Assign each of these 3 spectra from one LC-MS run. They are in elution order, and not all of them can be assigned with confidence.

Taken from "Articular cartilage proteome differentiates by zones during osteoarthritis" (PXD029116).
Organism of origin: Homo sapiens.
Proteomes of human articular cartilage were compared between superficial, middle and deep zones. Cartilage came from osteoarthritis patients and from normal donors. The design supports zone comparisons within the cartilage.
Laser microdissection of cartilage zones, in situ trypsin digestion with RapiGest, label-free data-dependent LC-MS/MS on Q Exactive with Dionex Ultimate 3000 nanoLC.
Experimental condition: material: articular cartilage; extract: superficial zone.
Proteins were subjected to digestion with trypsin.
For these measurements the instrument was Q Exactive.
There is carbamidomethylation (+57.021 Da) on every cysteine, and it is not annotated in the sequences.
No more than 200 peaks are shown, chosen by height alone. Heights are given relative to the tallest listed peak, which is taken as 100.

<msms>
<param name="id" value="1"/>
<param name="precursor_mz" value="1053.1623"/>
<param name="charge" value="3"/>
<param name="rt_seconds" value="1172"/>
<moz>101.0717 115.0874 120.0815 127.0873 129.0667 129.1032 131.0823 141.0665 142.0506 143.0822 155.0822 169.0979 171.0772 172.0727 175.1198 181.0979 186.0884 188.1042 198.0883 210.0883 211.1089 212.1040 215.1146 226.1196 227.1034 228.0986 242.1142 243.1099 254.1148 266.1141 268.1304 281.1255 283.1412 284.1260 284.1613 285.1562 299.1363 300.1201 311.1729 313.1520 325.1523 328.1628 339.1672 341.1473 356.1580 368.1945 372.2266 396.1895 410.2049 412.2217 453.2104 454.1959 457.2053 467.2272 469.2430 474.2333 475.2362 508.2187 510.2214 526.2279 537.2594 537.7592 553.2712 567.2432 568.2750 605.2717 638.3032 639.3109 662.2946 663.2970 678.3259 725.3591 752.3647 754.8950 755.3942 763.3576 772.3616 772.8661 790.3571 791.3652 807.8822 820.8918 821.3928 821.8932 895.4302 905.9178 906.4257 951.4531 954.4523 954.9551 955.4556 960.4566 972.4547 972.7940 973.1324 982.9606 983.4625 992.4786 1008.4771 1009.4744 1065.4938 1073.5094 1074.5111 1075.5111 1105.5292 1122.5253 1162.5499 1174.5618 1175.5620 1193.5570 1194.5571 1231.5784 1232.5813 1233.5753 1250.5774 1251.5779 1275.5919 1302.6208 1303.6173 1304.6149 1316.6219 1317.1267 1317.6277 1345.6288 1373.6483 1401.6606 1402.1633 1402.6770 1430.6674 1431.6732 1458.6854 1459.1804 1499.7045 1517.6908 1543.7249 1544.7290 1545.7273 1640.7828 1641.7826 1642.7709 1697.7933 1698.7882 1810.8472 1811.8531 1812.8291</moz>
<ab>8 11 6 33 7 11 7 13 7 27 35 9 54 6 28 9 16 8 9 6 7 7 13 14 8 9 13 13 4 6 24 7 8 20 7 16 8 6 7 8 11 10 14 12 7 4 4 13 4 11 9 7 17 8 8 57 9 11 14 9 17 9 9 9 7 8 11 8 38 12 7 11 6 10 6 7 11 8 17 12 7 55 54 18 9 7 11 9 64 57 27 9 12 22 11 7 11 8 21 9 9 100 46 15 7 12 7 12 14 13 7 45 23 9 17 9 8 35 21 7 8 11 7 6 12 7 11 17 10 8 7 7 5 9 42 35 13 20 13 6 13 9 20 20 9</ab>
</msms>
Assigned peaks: 175.1198 [y1], 181.0979 [y3++], 474.2333 [y4], 605.2717 [y5], 662.2946 [y6], 790.3571 [y7], 960.4566 [y9], 1073.5094 [y10], 537.2594 [y10++], 1174.5618 [y11], 1231.5784 [y12], 1302.6208 [y13], 1373.6483 [y14], 1430.6674 [y15], 1543.7249 [y16], 772.3616 [y16++], 1640.7828 [y17], 820.8918 [y17++], 1697.7933 [y18], 1810.8472 [y19], 905.9178 [y19++], 954.4523 [y20++], 982.9606 [y21++], 1316.6219 [y29++], 1401.6606 [y31++], 186.0884 [b3], 243.1099 [b4], 356.1580 [b5], 526.2279 [b7], 1122.5253 [b14], 1193.5570 [b15], 1250.5774 [b16], 1517.6908 [b19], 807.8822 [b20++], 992.4786 [b25++], 457.2053 [y4-NH3], 678.3259 [y14-H2O++], 763.3576 [y16-H2O++], 508.2187 [b7-H2O], 1175.5620 [b15-H2O], 1499.7045 [b19-H2O], 983.4625 [b25-H2O++], 215.1146 [a4], 328.1628 [a5], 115.0874 [int(AA-CO)], 127.0873 [int(GP-CO)], 129.0667 [int(GA)], 143.0822 [int(AA)], 155.0822 [int(GP)], 171.0772 [int(GP(ox))], 211.1089 [int(PP(ox))], 226.1196 [int(AGP)], 227.1034 [int(P(ox)P(ox))], 242.1142 [int(AGP(ox))], 268.1304 [int(P(ox)GP)], 284.1260 [int(GP(ox)P(ox))], 284.1613 [int(P(ox)GL)], 299.1363 [int(GAGP(ox))], 300.1201 [int(P(ox)GE)], 313.1520 [int(P(ox)GAA)], 325.1523 [int(GPP(ox)G)], 339.1672 [int(AGPP(ox))], 341.1473 [int(GP(ox)P(ox)G)], 410.2049 [int(PP(ox)GAA)], 412.2217 [int(P(ox)GLQ)], 454.1959 [int(P(ox)GPEG)], 467.2272 [int(PP(ox)GAAG)], 469.2430 [int(PEGGK)], 510.2214 [int(P(ox)P(ox)GPE)], 567.2432 [int(P(ox)P(ox)GPEG)], 101.0717 [Imm-Q], 475.2362 [y4 13C], 537.7592 [y10++ 13C], 663.2970 [y6 13C], 772.8661 [y16++ 13C], 791.3652 [y7 13C], 821.3928 [y17++ 13C], 821.8932 [y17++ 13C2], 906.4257 [y19++ 13C], 954.9551 [y20++ 13C], 955.4556 [y20++ 13C2], 1074.5111 [y10 13C], 1075.5111 [y10 13C2], 1194.5571 [b15 13C], 1232.5813 [y12 13C], 1233.5753 [y12 13C2], 1251.5779 [b16 13C], 1303.6173 [y13 13C], 1304.6149 [y13 13C2], 1317.1267 [y29++ 13C], 1317.6277 [y29++ 13C2], 1402.1633 [y31++ 13C], 1402.6770 [y31++ 13C2], 1431.6732 [y15 13C], 1544.7290 [y16 13C], 1545.7273 [y16 13C2], 1641.7826 [y17 13C], 1698.7882 [y18 13C], 1811.8531 [y19 13C]
Leading candidate: GGAGP(ox)P(ox)GPEGGKGAAGPP(ox)GPP(ox)GAAGTP(ox)GLQGMP(ox)GER
Certainty: moderate
Also possible: nothing close
Neutral mass: 3156.465 Da

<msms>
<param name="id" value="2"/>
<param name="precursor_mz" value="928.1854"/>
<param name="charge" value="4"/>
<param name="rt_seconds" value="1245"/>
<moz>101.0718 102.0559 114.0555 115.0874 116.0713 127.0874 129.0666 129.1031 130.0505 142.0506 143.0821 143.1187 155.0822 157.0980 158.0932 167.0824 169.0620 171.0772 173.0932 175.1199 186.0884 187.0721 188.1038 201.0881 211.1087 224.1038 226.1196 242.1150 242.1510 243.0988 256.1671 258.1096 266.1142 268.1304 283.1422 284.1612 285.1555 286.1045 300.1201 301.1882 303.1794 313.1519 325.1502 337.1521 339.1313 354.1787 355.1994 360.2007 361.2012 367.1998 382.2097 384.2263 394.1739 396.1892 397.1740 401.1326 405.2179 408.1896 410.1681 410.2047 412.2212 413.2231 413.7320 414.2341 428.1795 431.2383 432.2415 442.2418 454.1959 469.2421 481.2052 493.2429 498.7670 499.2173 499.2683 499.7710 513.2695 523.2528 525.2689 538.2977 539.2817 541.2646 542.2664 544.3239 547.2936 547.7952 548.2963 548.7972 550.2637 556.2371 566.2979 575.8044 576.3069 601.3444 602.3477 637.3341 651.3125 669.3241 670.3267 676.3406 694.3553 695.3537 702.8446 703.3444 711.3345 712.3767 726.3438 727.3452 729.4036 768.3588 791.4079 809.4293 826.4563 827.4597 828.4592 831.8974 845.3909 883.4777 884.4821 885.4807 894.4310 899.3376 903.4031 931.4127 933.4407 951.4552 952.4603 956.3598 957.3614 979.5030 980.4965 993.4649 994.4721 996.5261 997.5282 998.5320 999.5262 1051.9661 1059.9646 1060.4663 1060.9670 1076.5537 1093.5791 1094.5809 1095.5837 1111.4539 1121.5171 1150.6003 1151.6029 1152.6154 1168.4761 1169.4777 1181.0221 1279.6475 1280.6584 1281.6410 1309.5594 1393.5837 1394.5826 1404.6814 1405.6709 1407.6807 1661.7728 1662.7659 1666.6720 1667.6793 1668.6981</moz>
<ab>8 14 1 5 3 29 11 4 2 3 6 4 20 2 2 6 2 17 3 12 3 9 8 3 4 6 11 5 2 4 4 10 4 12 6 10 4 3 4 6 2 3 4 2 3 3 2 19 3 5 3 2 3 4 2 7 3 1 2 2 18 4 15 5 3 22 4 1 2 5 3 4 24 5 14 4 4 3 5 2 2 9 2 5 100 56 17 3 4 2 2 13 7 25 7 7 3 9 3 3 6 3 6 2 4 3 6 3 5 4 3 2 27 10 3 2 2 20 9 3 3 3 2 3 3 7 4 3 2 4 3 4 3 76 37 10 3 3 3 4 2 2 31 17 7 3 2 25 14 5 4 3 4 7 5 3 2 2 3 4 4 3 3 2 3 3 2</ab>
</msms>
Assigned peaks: 175.1199 [y1], 303.1794 [y2], 360.2007 [y3], 431.2383 [y4], 544.3239 [y5], 601.3444 [y6], 729.4036 [y7], 826.4563 [y8], 413.7320 [y8++], 883.4777 [y9], 442.2418 [y9++], 996.5261 [y10], 498.7670 [y10++], 1093.5791 [y11], 547.2936 [y11++], 1150.6003 [y12], 575.8044 [y12++], 1279.6475 [y13], 129.0666 [b2], 258.1096 [b3], 428.1795 [b5], 541.2646 [b6], 669.3241 [b7], 726.3438 [b8], 894.4310 [b10], 951.4552 [b11], 1661.7728 [b18], 1059.9646 [b23++], 158.0932 [y1-NH3], 712.3767 [y7-NH3], 809.4293 [y8-NH3], 405.2179 [y8-NH3++], 979.5030 [y10-NH3], 1076.5537 [y11-NH3], 410.1681 [b5-H2O], 523.2528 [b6-H2O], 651.3125 [b7-H2O], 933.4407 [b11-H2O], 101.0718 [a2], 513.2695 [a6], 127.0874 [int(GP-CO)], 143.0821 [int(P(ox)G-CO)], 155.0822 [int(GP)], 169.0620 [int(GE-H2O)], 171.0772 [int(P(ox)G)], 173.0932 [int(AE-CO)], 186.0884 [int(QG)], 187.0721 [int(GE)], 201.0881 [int(AE)], 211.1087 [int(PP(ox))], 224.1038 [int(GPS-H2O)], 226.1196 [int(PQ)], 242.1150 [int(GPS)], 242.1510 [int(LQ)], 243.0988 [int(EP(ox))], 268.1304 [int(GPP(ox))], 283.1422 [int(QGP)], 284.1612 [int(P(ox)GL)], 286.1045 [int(P(ox)GD)], 300.1201 [int(GEP(ox))], 313.1519 [int(PSGA)], 325.1502 [int(GPP(ox)G)], 354.1787 [int(QGPA)], 396.1892 [int(P(ox)GPQ)], 397.1740 [int(PP(ox)GE)], 401.1326 [int(P(ox)GDD)], 412.2212 [int(P(ox)GLQ)], 469.2421 [int(P(ox)GLQG)], 493.2429 [int(PP(ox)GPQ)], 499.2173 [int(PSGAEG)], 525.2689 [int(PP(ox)GEK)], 550.2637 [int(PP(ox)GPQG)], 566.2979 [int(P(ox)GLQGP)], 102.0559 [Imm-E], 361.2012 [y3 13C], 413.2231 [int(P(ox)GLQ) 13C], 414.2341 [y8++ 13C], 432.2415 [y4 13C], 499.2683 [y10++ 13C], 499.7710 [y10++ 13C2], 542.2664 [b6 13C], 547.7952 [y11++ 13C], 548.2963 [y11++ 13C2], 548.7972 [y11++ 13C3], 576.3069 [y12++ 13C], 602.3477 [y6 13C], 670.3267 [b7 13C], 727.3452 [b8 13C], 827.4597 [y8 13C], 828.4592 [y8 13C2], 884.4821 [y9 13C], 885.4807 [y9 13C2], 952.4603 [b11 13C], 997.5282 [y10 13C], 998.5320 [y10 13C2], 1060.4663 [b23++ 13C], 1060.9670 [b23++ 13C2], 1094.5809 [y11 13C], 1095.5837 [y11 13C2], 1151.6029 [y12 13C], 1152.6154 [y12 13C2], 1280.6584 [y13 13C], 1662.7659 [b18 13C]
Leading candidate: AGEP(ox)GLQGPAGPP(ox)GEKGEP(ox)GDDGPSGAEGPP(ox)GPQGLAGQR
Certainty: moderate
Also possible: nothing close
Neutral mass: 3708.712 Da

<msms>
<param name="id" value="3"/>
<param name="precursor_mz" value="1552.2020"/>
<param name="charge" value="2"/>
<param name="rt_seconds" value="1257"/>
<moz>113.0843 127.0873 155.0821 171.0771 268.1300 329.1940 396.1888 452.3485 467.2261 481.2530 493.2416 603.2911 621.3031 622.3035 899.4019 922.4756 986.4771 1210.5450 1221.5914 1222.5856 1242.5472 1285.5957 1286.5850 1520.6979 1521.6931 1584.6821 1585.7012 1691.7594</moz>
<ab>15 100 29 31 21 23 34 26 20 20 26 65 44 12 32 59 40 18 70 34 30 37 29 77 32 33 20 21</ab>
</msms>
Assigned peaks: 329.1940 [y3], 986.4771 [y10], 1285.5957 [y13], 155.0821 [b2], 268.1300 [b3], 493.2416 [b6], 621.3031 [b8], 922.4756 [y10-CH4SO], 1221.5914 [y13-CH4SO], 1520.6979 [y16-CH4SO], 1691.7594 [y18-CH4SO], 603.2911 [b8-H2O], 127.0873 [a2], 171.0771 [int(P(ox)G)], 396.1888 [int(P(ox)GPQ)], 467.2261 [int(P(ox)GPAGA)], 622.3035 [b8 13C], 1222.5856 [y13-CH4SO 13C], 1521.6931 [y16-CH4SO 13C]
Leading candidate: GPP(ox)GPAGAP(ox)GPQGFQGNP(ox)GEP(ox)GEP(ox)GVSGPM(ox)GPR
Certainty: very low
Also possible: nothing close
Neutral mass: 3102.389 Da